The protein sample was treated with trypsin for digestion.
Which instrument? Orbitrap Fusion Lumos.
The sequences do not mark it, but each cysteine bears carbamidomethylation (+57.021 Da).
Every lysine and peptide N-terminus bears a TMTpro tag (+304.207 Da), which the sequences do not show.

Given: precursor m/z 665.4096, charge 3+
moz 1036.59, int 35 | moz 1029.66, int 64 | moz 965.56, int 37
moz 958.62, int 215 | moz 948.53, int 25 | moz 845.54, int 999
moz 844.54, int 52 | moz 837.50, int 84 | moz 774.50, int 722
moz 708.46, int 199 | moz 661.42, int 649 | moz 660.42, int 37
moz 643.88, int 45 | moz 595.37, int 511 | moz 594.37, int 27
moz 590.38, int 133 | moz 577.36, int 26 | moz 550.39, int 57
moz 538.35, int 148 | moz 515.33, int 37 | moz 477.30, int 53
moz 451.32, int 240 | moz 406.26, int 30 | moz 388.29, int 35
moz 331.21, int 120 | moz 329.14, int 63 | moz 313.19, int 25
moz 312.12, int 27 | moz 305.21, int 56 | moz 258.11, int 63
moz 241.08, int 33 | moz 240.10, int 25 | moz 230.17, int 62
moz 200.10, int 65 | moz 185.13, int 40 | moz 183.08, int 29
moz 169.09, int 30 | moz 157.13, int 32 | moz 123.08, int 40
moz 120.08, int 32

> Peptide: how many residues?
The peptide has 14 residues.

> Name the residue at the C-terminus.
That is lysine (K).

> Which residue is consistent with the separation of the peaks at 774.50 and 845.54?
Gap: 71.04 | Match: alanine (A) | Residue mass: 71.04

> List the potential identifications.
TALALAIAQELGSK - 0.99

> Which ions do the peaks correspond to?
451.32 = y1; 538.35 = y2; 595.37 = y3; 708.46 = y4; 837.50 = y5; 965.56 = y6; 1036.59 = y7; 406.26 = b1; 477.30 = b2; 590.38 = b3; 661.42 = b4; 774.50 = b5; 845.54 = b6; 958.62 = b7; 1029.66 = b8; 577.36 = y3-H2O; 948.53 = y6-NH3; 157.13 = internal AL-CO; 185.13 = internal AL; 200.10 = internal AQ; 240.10 = internal QE-H2O; 258.11 = internal QE; 313.19 = internal IAQ; 329.14 = internal AQE; 305.21 = whole tag

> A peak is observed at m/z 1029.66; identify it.
At m/z 1029.66 the ion is b8, which denotes the first 8 residues (TALALAIA), charge 1+.

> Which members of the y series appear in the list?
y1, y2, y3, y4, y5, y6 and y7.